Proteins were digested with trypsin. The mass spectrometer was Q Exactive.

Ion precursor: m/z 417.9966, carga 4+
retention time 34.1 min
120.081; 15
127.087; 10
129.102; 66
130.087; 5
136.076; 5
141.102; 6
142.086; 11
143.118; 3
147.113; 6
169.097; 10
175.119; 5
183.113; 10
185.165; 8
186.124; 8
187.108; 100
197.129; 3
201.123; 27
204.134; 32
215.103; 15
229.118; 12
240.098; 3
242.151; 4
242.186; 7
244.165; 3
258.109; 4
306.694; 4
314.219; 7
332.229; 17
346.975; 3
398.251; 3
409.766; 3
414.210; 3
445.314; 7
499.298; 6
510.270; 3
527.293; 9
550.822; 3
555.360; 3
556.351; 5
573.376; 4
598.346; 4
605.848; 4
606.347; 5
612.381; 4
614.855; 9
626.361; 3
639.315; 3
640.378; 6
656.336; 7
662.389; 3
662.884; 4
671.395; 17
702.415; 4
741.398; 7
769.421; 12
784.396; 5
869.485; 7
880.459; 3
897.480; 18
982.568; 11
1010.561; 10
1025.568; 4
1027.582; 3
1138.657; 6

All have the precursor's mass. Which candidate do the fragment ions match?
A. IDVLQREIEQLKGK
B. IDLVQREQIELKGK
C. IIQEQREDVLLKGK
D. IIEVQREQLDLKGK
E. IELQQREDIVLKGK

Result: A, IDVLQREIEQLKGK. Matched b and y ion counts: 10 for A, 7 for B, 5 for C, 4 for D and 5 for E.

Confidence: firm
Fragment matches:
m/z 187.108: y2-NH3
m/z 129.102: y1-H2O
m/z 204.134: y2
m/z 201.123: a2
m/z 671.395: y11++
m/z 332.229: y3
m/z 215.103: internal-DV
m/z 229.118: b2
m/z 527.293: internal-LQRE
m/z 614.855: y10++
m/z 186.124: y2-H2O
m/z 242.186: internal-LK
m/z 314.219: y3-H2O
m/z 445.314: y4
m/z 147.113: y1
m/z 606.347: y10-H2O++ isotope
m/z 130.087: y1-NH3
m/z 556.351: y5-NH3
m/z 702.415: y6
m/z 242.151: internal-LQ
m/z 662.884: y11-NH3++
m/z 573.376: y5
m/z 605.848: y10-H2O++
m/z 258.109: internal-EQ
m/z 240.098: internal-EQ-H2O
m/z 398.251: internal-LQR
m/z 662.389: y11-H2O++
m/z 550.822: y9++
m/z 414.210: internal-QRE